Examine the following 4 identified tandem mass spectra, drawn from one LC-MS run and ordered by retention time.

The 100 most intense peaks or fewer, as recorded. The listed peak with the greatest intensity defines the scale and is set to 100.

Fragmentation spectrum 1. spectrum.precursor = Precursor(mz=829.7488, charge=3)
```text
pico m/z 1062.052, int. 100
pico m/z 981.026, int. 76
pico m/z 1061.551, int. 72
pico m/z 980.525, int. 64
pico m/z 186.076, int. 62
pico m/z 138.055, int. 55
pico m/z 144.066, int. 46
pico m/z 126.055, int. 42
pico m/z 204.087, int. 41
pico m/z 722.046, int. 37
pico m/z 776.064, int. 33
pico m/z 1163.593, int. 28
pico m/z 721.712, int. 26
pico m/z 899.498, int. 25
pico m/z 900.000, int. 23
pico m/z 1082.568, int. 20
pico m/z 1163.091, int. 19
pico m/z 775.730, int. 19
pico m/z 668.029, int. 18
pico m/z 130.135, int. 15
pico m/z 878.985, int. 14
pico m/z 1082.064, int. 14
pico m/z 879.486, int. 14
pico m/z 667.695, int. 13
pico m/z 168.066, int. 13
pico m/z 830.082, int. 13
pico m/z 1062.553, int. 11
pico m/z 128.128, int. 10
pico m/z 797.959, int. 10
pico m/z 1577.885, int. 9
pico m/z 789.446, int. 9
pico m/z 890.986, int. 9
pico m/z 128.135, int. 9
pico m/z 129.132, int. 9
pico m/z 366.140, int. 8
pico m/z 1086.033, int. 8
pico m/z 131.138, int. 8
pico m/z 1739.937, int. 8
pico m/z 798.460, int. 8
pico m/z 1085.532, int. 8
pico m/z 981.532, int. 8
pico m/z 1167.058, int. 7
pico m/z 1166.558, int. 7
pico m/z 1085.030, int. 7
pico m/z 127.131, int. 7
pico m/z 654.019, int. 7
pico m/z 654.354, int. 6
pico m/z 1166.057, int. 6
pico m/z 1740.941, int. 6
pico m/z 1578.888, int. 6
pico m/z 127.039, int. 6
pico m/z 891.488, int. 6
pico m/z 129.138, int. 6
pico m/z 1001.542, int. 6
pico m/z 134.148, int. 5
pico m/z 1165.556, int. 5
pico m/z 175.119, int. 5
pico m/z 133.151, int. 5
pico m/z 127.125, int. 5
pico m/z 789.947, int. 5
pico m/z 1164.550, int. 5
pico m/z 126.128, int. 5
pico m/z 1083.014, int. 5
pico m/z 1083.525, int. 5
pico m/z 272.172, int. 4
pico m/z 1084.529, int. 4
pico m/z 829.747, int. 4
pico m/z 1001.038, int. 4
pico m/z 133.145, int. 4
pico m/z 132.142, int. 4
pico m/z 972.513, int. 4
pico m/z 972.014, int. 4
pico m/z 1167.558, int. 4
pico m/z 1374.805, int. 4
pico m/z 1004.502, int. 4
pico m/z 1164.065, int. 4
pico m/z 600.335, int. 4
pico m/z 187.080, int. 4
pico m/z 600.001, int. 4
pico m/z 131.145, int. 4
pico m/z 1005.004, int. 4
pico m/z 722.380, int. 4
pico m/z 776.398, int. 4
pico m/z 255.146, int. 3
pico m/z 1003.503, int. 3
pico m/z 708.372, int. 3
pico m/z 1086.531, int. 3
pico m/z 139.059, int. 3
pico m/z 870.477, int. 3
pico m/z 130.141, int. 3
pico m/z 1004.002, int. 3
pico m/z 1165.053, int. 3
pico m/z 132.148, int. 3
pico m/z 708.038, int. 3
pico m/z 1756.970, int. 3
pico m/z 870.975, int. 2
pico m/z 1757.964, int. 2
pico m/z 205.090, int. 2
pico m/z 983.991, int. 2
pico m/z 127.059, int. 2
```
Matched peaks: 175.119 y1; 272.172 y2; 255.146 y2-NH3; 138.055 HexNAc fragment oxonium; 144.066 HexNAc fragment oxonium; 168.066 HexNAc-2H2O oxonium; 186.076 HexNAc-H2O oxonium; 204.087 HexNAc oxonium; 366.140 HexHexNAc oxonium; 797.959 Y1²⁺; 829.747 prec³⁺; 126.128 reporter ion; 127.125 reporter ion; 127.131 reporter ion; 128.128 reporter ion; 128.135 reporter ion; 129.132 reporter ion; 129.138 reporter ion; 130.135 reporter ion; 130.141 reporter ion; 131.138 reporter ion; 131.145 reporter ion; 132.142 reporter ion; 132.148 reporter ion; 133.145 reporter ion; 133.151 reporter ion; 134.148 reporter ion; 139.059 HexNAc fragment oxonium iso1; 187.080 HexNAc-H2O oxonium iso1; 205.090 HexNAc oxonium iso1; 798.460 Y1²⁺ iso1
Possible sequences:
#1 (tmtpro)-IRTTTSGVPR + O-linked sugar of composition HexNAc3Hex3 (+1095.397 Da) (site open) (90%)
Measured neutral mass: 2486.225 Da

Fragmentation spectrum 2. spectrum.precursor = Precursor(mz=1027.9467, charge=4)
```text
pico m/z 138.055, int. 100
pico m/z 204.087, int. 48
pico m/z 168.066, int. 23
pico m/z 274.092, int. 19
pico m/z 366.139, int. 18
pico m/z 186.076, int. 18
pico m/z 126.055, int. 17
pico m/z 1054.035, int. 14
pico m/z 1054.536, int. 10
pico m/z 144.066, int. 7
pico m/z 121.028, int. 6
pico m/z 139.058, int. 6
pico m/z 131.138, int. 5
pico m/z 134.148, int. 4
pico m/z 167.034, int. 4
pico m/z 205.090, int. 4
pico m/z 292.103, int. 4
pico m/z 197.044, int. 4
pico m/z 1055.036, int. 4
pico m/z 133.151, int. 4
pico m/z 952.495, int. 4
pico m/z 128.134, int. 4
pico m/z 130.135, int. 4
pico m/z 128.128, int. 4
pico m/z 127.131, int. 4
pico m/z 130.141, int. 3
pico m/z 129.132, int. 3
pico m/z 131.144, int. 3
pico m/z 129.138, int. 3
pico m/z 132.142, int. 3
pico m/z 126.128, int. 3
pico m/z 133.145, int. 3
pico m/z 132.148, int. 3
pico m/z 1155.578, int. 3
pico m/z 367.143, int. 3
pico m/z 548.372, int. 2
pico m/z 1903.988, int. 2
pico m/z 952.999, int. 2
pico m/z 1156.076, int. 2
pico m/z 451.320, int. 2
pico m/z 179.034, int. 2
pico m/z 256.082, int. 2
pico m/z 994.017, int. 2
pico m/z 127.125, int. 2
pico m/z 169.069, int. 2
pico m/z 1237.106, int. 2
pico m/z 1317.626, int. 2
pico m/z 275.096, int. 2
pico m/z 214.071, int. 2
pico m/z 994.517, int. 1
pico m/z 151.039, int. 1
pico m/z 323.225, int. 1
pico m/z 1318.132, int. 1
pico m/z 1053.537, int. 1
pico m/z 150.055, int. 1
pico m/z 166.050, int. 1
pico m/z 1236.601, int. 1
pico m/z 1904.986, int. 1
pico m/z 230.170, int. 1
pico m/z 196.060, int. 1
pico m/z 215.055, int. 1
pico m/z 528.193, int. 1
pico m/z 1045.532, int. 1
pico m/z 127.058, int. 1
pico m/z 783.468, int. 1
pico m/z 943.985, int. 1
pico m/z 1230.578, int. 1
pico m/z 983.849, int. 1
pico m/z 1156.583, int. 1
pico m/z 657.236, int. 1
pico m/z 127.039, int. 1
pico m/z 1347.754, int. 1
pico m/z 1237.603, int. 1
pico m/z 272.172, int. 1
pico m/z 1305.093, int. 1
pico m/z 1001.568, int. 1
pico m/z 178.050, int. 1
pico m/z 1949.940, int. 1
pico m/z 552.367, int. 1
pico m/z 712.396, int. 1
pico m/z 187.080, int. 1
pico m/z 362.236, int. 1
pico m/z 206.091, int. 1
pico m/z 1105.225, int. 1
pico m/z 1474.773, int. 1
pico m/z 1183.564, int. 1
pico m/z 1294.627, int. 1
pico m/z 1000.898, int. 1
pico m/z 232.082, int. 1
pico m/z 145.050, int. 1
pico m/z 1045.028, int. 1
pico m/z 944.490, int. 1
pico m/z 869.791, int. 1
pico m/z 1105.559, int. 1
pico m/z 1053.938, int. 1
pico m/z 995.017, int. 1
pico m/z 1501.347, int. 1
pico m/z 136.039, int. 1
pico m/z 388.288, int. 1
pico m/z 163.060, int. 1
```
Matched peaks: 451.320 y1; 1230.578 y7; 1053.537 y6-NH3; 138.055 HexNAc fragment oxonium; 144.066 HexNAc fragment oxonium; 168.066 HexNAc-2H2O oxonium; 186.076 HexNAc-H2O oxonium; 204.087 HexNAc oxonium; 274.092 NeuAc-H2O oxonium; 292.103 NeuAc oxonium; 366.139 HexHexNAc oxonium; 528.193 Hex2HexNAc oxonium; 952.495 Y0²⁺; 1054.035 Y1²⁺; 1155.578 Y2²⁺; 1236.601 Y3²⁺; 1317.626 Y4²⁺; 1903.988 Y0; 126.128 reporter ion; 127.125 reporter ion; 127.131 reporter ion; 128.128 reporter ion; 128.134 reporter ion; 129.132 reporter ion; 129.138 reporter ion; 130.135 reporter ion; 130.141 reporter ion; 131.138 reporter ion; 131.144 reporter ion; 132.142 reporter ion; 132.148 reporter ion; 133.145 reporter ion; 133.151 reporter ion; 134.148 reporter ion; 139.058 HexNAc fragment oxonium iso1; 169.069 HexNAc-2H2O oxonium iso1; 187.080 HexNAc-H2O oxonium iso1; 205.090 HexNAc oxonium iso1; 206.091 HexNAc oxonium iso2; 275.096 NeuAc-H2O oxonium iso1; 367.143 HexHexNAc oxonium iso1; 952.999 Y0²⁺ iso1; 1054.536 Y1²⁺ iso1; 1055.036 Y1²⁺ iso2; 1156.076 Y2²⁺ iso1; 1156.583 Y2²⁺ iso2; 1237.106 Y3²⁺ iso1; 1237.603 Y3²⁺ iso2; 1318.132 Y4²⁺ iso1; 1904.986 Y0 iso1
Possible sequences:
#1 (tmtpro)-GVN(HexNAc4Hex5NeuAc2)VC(cam)QETC(cam)TK(tmtpro) (90%)
Backbone bonds with an ion: 2 of 10 | Measured neutral mass: 4107.758 Da

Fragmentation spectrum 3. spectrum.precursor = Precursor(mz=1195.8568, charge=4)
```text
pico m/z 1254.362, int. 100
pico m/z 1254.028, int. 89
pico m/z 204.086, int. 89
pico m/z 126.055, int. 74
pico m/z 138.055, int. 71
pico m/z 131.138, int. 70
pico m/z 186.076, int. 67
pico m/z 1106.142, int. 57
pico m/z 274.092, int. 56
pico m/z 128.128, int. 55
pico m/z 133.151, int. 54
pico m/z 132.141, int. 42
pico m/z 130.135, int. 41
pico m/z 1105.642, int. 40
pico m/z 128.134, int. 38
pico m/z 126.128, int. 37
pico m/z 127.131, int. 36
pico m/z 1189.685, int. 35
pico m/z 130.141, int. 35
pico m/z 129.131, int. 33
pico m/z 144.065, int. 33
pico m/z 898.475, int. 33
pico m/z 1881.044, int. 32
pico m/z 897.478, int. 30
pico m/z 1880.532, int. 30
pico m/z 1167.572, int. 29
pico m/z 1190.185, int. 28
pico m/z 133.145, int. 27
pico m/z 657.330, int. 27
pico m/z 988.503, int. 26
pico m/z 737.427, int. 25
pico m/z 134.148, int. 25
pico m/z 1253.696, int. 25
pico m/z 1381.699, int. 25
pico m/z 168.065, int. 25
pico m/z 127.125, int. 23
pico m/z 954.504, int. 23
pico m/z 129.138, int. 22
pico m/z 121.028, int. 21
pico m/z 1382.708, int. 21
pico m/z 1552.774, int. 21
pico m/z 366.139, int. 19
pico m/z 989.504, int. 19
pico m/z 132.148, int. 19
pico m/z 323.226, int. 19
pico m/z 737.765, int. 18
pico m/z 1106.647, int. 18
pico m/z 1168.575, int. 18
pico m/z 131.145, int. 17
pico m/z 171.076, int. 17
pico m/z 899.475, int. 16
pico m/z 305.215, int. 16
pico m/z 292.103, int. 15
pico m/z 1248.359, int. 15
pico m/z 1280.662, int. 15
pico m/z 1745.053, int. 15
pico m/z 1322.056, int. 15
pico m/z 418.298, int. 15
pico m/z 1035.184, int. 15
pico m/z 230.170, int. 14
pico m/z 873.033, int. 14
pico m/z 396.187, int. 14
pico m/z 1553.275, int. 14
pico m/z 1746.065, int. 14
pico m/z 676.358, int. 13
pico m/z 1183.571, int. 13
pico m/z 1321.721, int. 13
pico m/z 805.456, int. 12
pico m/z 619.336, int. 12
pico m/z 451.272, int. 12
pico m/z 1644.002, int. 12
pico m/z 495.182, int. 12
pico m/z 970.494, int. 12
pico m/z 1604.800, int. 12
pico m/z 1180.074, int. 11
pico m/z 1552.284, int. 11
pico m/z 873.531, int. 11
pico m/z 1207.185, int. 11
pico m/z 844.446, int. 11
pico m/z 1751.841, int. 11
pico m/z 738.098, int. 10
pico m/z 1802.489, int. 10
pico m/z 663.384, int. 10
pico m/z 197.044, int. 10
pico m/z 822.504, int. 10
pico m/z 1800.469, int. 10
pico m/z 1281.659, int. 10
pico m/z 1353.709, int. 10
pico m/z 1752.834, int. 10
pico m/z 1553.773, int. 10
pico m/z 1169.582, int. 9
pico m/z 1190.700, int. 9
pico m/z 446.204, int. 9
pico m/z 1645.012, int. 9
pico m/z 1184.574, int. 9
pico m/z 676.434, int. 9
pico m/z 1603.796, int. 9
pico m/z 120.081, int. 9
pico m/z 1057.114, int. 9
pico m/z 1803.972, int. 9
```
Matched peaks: 1644.002 y9; 822.504 y9²⁺; 1745.053 y10; 873.033 y10²⁺; 1057.114 y14²⁺; 1105.642 y15²⁺; 737.427 y15³⁺; 1189.685 y17²⁺; 418.298 b1; 663.384 b3; 897.478 b5; 954.504 b6; 1280.662 b10; 1381.699 b11; 1353.709 a11; 138.055 HexNAc fragment oxonium; 144.065 HexNAc fragment oxonium; 168.065 HexNAc-2H2O oxonium; 186.076 HexNAc-H2O oxonium; 204.086 HexNAc oxonium; 274.092 NeuAc-H2O oxonium; 292.103 NeuAc oxonium; 366.139 HexHexNAc oxonium; 1253.696 Y0³⁺; 120.081 imm(F); 305.215 whole tag; 126.128 reporter ion; 127.125 reporter ion; 127.131 reporter ion; 128.128 reporter ion; 128.134 reporter ion; 129.131 reporter ion; 129.138 reporter ion; 130.135 reporter ion; 130.141 reporter ion; 131.138 reporter ion; 131.145 reporter ion; 132.141 reporter ion; 132.148 reporter ion; 133.145 reporter ion; 133.151 reporter ion; 134.148 reporter ion; 737.765 y15³⁺ iso1; 738.098 y15³⁺ iso2; 873.531 y10²⁺ iso1; 898.475 b5 iso1; 899.475 b5 iso2; 1106.142 y15²⁺ iso1; 1106.647 y15²⁺ iso2; 1190.185 y17²⁺ iso1; 1254.028 Y0³⁺ iso1; 1254.362 Y0³⁺ iso2; 1281.659 b10 iso1; 1382.708 b11 iso1; 1645.012 y9 iso1; 1746.065 y10 iso1
Possible sequences:
#1 (tmtpro)-IMNSFGPSAATPAPPGVDTPPPSRPEK(tmtpro)K(tmtpro) and O-linked sugar of composition HexNAc2Hex2NeuAc1 (+1021.360 Da), position not fixed by the fragments (90%)
Measured neutral mass: 4779.398 Da

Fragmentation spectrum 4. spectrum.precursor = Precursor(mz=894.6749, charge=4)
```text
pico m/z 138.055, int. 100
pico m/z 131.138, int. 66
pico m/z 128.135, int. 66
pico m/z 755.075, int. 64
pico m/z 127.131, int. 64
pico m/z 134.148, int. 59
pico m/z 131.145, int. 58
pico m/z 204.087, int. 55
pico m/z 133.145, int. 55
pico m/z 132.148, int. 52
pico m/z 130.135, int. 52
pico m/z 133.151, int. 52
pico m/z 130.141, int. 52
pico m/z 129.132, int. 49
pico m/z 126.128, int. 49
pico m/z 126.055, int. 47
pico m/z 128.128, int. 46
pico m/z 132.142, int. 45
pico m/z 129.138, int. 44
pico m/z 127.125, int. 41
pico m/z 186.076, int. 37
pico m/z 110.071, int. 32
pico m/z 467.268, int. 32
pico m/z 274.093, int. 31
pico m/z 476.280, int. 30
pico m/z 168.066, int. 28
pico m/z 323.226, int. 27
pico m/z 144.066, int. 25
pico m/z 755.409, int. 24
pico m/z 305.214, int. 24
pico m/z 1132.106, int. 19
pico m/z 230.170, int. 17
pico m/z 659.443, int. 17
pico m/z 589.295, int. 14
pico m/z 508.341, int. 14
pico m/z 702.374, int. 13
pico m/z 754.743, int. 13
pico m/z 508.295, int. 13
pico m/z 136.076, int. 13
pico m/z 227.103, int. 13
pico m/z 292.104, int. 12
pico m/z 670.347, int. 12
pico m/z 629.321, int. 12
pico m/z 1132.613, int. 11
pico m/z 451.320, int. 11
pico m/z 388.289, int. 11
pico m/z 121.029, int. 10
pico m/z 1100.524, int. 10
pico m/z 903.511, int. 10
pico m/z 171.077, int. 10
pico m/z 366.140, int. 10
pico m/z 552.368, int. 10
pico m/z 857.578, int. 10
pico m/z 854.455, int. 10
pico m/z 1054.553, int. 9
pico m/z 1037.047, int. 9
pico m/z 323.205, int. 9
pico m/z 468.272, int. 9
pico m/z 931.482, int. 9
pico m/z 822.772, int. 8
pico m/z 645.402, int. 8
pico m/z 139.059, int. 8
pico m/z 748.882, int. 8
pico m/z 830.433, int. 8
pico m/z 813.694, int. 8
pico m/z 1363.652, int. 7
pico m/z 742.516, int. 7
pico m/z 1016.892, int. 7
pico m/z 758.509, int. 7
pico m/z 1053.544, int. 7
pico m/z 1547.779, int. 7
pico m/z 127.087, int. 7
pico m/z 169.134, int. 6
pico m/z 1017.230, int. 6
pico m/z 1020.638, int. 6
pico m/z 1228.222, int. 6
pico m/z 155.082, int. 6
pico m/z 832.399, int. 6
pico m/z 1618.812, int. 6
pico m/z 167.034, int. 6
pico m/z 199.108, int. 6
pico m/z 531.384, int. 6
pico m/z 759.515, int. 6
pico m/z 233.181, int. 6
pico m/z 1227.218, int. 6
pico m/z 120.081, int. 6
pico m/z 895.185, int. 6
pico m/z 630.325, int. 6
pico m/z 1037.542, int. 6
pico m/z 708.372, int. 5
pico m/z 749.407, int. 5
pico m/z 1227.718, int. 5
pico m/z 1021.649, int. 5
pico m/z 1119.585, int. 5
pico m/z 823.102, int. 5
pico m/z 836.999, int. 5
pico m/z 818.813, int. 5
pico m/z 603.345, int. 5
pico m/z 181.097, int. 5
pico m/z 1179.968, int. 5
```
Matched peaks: 451.320 y1; 508.341 y2; 645.402 y3; 323.205 y3²⁺; 508.295 y7²⁺; 903.511 b5; 1119.585 b7; 1363.652 b9; 1547.779 b11; 1618.812 b12; 138.055 HexNAc fragment oxonium; 144.066 HexNAc fragment oxonium; 168.066 HexNAc-2H2O oxonium; 186.076 HexNAc-H2O oxonium; 204.087 HexNAc oxonium; 274.093 NeuAc-H2O oxonium; 292.104 NeuAc oxonium; 366.140 HexHexNAc oxonium; 755.075 Y0³⁺; 822.772 Y1³⁺; 1132.106 Y0²⁺; 110.071 imm(H); 305.214 whole tag; 126.128 reporter ion; 127.125 reporter ion; 127.131 reporter ion; 128.128 reporter ion; 128.135 reporter ion; 129.132 reporter ion; 129.138 reporter ion; 130.135 reporter ion; 130.141 reporter ion; 131.138 reporter ion; 131.145 reporter ion; 132.142 reporter ion; 132.148 reporter ion; 133.145 reporter ion; 133.151 reporter ion; 134.148 reporter ion; 139.059 HexNAc fragment oxonium iso1; 755.409 Y0³⁺ iso1; 823.102 Y1³⁺ iso1; 1132.613 Y0²⁺ iso1
Possible sequences:
#1 (tmtpro)-QLEEVT(O-HexNAc2Hex2NeuAc2)DEDIAAHGK(tmtpro) (90%)
Backbone bonds with an ion: 8 of 14 | Measured neutral mass: 3574.670 Da

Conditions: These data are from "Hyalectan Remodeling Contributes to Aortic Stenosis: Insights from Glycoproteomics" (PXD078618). The sample was taken from Homo sapiens. Protease used: trypsin. Spectra were recorded on Orbitrap Ascend using HCD fragmentation.